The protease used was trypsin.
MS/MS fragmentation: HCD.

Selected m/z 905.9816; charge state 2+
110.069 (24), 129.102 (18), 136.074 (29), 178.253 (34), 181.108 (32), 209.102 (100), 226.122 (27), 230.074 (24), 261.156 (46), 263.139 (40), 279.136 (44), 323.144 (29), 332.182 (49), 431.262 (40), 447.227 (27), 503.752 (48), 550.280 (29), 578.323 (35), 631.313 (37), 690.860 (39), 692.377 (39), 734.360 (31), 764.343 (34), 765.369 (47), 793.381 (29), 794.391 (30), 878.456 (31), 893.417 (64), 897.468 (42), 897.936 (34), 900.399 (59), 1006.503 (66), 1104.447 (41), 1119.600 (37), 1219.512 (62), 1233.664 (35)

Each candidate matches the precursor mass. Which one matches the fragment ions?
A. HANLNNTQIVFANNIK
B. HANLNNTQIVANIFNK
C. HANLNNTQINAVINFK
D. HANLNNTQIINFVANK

HANLNNTQIINFVANK, choice D. Ion matches (b and y): 7 for A, 8 for B, 7 for C and 13 for D.

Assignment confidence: almost certain, 99%
Assigned peaks: {"immonium H": 110.07, "y1-H2O": 129.10, "a2": 181.11, "b2": 209.10, "y2": 261.16, "b3": 323.14, "y4": 431.26, "b9++": 503.75, "b5": 550.28, "y5": 578.32, "b12++": 690.86, "y6": 692.38, "b7": 765.37, "b8": 893.42, "p-NH3++": 897.47, "b9": 1006.50, "b10": 1119.60}